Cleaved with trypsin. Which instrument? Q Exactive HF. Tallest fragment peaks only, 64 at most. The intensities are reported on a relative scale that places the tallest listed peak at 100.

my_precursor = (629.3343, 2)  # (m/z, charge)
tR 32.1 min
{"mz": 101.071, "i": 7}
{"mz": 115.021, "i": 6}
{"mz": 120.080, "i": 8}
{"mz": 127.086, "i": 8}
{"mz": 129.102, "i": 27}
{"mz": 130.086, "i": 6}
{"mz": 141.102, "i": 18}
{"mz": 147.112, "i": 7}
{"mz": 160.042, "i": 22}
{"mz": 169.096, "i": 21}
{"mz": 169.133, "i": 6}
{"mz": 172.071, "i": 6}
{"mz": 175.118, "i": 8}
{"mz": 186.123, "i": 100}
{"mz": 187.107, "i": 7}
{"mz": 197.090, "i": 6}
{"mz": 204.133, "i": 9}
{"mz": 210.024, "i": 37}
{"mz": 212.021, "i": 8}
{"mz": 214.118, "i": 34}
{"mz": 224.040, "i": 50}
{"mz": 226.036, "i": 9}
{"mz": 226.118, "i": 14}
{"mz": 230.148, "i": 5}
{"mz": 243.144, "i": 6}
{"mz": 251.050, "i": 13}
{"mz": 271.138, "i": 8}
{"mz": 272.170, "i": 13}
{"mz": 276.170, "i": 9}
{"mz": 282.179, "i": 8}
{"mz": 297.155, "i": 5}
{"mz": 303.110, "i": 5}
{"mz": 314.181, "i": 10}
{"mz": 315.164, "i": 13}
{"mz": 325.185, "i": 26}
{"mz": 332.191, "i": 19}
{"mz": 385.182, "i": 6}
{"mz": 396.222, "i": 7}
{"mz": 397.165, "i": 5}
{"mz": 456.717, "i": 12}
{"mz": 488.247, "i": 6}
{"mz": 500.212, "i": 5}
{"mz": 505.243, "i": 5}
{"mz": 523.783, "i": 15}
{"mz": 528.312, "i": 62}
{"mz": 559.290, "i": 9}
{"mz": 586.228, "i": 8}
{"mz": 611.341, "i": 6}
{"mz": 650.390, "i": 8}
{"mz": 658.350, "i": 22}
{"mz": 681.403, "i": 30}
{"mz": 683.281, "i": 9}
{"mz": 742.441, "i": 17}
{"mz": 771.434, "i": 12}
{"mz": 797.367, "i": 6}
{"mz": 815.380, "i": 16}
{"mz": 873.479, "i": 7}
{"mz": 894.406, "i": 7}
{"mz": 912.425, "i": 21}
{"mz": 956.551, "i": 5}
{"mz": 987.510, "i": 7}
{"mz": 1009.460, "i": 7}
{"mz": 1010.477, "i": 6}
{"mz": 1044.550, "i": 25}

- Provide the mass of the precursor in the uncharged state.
  With 1.00728 as the proton mass, (m/z − 1.00728) × 2 = 1256.654 Da.

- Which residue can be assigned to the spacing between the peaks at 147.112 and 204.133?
  For a gap of 57.021, the match is glycine (G), with residue mass 57.021.

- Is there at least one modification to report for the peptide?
  Modifications to report: none.

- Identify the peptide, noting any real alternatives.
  {"NVGNMLTPVQGK": 0.99}

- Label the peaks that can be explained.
  y1 = 147.112 | y2 = 204.133 | y3 = 332.191 | y5 = 528.312 | y7 = 742.441 | y8 = 873.479 | y10 = 1044.550 | b2 = 214.118 | b3 = 271.138 | b4 = 385.182 | y1-H2O = 129.102 | y1-NH3 = 130.086 | y2-NH3 = 187.107 | y3-H2O = 314.181 | y3-NH3 = 315.164 | b2-NH3 = 197.090 | a2 = 186.123 | a3 = 243.144 | internal-GNM = 303.110 | internal-PVQ = 325.185 | Q immonium = 101.071

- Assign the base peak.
  The identity of the m/z 186.123 peak is a2: the first 2 residues (NV), charge 1+, minus CO.